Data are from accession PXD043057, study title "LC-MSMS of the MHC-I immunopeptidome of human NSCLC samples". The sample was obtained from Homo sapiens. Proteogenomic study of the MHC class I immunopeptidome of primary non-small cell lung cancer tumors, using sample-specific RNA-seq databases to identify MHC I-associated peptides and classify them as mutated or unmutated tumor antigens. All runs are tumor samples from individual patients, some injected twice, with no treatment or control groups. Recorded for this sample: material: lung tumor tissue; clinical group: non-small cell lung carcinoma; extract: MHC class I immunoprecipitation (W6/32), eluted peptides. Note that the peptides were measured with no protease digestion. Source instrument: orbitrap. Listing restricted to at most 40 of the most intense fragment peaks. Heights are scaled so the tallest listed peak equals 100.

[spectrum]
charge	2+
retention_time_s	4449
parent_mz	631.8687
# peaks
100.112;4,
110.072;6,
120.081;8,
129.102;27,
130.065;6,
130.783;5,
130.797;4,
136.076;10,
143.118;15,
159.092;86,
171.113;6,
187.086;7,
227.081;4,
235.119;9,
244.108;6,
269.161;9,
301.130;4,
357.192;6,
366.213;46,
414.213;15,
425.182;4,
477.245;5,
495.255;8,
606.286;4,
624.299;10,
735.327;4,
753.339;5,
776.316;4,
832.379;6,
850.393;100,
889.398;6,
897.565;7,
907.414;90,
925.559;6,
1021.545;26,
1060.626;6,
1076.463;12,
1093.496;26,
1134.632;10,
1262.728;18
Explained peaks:
1021.545  y8
1134.632  y9 +I
925.559  b7
897.565  a7
1262.728  precursor
136.076  imm(Y)
159.092  imm(W)
Best candidate: KILDRWIYGV - high
Modified residues: none
Chemical formula: C61H95N15O14
Theoretical neutral mass: 1261.7183 Da
Error: +3.6 ppm
Explained intensity: 25%
Taxon: Homo sapiens
Observed mass: 1261.723 Da
Order not shown by the fragments: L3-I7, Y8-V10